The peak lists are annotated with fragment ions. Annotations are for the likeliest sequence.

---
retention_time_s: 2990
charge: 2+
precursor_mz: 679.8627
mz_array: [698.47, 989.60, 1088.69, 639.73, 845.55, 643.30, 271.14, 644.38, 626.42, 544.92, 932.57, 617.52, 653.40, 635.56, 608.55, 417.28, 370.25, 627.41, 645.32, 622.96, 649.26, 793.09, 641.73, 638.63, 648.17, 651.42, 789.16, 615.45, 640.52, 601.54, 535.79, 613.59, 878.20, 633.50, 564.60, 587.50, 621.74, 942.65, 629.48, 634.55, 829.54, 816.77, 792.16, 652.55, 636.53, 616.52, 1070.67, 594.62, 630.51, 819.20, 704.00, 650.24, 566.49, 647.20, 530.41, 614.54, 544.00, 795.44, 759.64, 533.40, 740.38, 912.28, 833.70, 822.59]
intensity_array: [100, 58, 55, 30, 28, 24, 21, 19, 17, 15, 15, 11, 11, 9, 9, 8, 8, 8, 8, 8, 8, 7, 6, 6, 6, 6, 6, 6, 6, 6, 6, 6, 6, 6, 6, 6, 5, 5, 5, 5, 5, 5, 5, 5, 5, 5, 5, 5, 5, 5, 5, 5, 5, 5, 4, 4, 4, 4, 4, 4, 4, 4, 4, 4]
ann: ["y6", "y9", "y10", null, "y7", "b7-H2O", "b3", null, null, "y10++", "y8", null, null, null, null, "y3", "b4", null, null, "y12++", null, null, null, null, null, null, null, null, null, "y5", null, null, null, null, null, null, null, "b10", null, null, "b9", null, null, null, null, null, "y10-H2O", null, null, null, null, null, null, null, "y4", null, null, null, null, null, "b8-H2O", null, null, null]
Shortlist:
- NGVVGSFPALNQR: 99%
Mods: none; Formula: C59H95N19O18; Calculated mass: 1357.7102 Da

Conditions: Digestion protease: trypsin. The fragment scans are low resolution (about ±0.5 m/z).